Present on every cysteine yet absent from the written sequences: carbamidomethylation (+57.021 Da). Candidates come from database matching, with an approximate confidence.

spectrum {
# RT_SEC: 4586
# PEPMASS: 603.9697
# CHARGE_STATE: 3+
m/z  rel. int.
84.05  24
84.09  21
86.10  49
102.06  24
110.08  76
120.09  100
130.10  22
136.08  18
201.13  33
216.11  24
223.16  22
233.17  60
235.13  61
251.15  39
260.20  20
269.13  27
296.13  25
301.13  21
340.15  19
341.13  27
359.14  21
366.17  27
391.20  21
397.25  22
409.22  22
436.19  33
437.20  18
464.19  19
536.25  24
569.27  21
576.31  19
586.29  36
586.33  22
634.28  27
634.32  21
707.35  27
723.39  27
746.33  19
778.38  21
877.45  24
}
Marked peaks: 436.19 [y3 +CEK] | 634.28 [y5 +PT] | 576.31 [b5] | 707.35 [b6 +M] | 877.45 [b8 +AV]
Sequence: DLLPHMAVVAEPTCEK (0.90)
Error: +4.0 ppm | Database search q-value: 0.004 | Measured neutral mass: 1808.887 Da | Order not fixed by the main ion series: D1-H5, A7-V8, V9-E11, P12-T13, C14-K16

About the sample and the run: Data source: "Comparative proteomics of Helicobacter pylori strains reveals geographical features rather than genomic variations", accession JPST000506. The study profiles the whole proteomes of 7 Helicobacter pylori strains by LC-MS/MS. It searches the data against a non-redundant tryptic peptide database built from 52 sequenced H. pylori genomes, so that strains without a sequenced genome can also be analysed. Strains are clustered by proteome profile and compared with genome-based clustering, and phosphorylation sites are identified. Sample conditions: organism: Helicobacter pylori. Digestion was done with trypsin.